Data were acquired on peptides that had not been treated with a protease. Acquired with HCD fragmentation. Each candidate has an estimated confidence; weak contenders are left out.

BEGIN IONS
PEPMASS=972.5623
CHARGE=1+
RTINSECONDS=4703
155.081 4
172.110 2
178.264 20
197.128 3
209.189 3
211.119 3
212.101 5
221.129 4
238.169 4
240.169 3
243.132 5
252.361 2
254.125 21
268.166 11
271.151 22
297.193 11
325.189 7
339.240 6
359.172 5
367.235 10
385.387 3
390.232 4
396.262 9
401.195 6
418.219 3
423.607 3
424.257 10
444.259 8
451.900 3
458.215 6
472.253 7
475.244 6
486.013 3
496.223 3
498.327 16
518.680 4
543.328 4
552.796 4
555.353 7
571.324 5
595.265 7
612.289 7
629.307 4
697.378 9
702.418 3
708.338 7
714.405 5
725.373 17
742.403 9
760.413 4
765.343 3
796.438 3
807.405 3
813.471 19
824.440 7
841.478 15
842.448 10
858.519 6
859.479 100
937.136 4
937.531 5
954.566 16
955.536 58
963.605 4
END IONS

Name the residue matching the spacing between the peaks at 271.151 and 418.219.
The gap amounts to 147.068; the matching residue is phenylalanine (F) at residue mass 147.068.

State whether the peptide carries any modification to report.
None to report.

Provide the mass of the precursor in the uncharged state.
It is 971.555 Da, since (m/z − 1.00728) × 1 gives that value.

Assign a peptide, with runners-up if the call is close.
NRFGPGLVI (prob. 0.99)

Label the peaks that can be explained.
GPG internal (212.101), PGL internal (268.166), b2+ (271.151), GPGL internal (325.189), FGPG internal (359.172), PGLV internal (367.235), a3+ (390.232), b3+ (418.219), b4-NH3+ (458.215), b4+ (475.244), y5+ (498.327), y6+ (555.353), b6-NH3+ (612.289), b6+ (629.307), y7+ (702.418), a7+ (714.405), b7-NH3+ (725.373), b7+ (742.403), a8+ (813.471), b8-NH3+ (824.440), b8+ (841.478), y8+ (858.519), precursor-H2O+ (954.566), precursor-NH3+ (955.536)

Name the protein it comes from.
CDAN1-interacting nuclease 1 (CDIN1, Q9Y2V0), residues 238 to 246.

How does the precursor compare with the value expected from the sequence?
The m/z should be 972.5625 in theory, so the error is -0.2 ppm.

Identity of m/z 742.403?
The peak at m/z 742.403 is the ion b7+, which here means the first 7 residues (NRFGPGL), charge 1+.

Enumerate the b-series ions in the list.
b2, b3, b4, b6, b7 and b8.